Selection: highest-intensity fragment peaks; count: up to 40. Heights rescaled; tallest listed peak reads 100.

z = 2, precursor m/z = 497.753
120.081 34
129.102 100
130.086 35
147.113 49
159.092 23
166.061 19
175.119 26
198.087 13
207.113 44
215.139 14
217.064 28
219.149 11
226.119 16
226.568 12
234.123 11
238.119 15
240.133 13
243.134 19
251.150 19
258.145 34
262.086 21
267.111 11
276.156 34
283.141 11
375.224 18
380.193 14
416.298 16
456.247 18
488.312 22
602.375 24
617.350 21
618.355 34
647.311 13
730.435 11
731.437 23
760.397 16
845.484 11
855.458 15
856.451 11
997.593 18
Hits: {"SFISHFEK": "near certain, 98%"}
Bonds covered: 4 of 7
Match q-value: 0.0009
Source protein: Transporter gate domain protein (Ferpe_0602, H9UB39)
Position in protein: 117-124
Species: Fervidobacterium pennivorans
Precursor neutral mass: 993.491 Da
Annotated peaks:
120.081 34 imm F
129.102 100 y1-H2O
130.086 35 y1-NH3
147.113 49 y1
159.092 23 ?
166.061 19 ?
175.119 26 ?
198.087 13 ?
207.113 44 a2
215.139 14 ?
217.064 28 ?
219.149 11 ?
226.119 16 ?
226.568 12 ?
234.123 11 ?
238.119 15 ?
240.133 13 ?
243.134 19 ?
251.150 19 ?
258.145 34 y2-H2O
262.086 21 ?
267.111 11 ?
276.156 34 y2
283.141 11 ?
375.224 18 ?
380.193 14 ?
416.298 16 ?
456.247 18 ?
488.312 22 ?
602.375 24 ?
617.350 21 ?
618.355 34 ?
647.311 13 y5
730.435 11 ?
731.437 23 ?
760.397 16 y6
845.484 11 ?
855.458 15 ?
856.451 11 ?
997.593 18 ?

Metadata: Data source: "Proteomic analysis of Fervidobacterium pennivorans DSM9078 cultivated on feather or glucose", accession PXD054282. Sample: Fervidobacterium pennivorans DSM 9078. The protein sample was treated with trypsin for digestion. Source instrument: Orbitrap Exploris 480.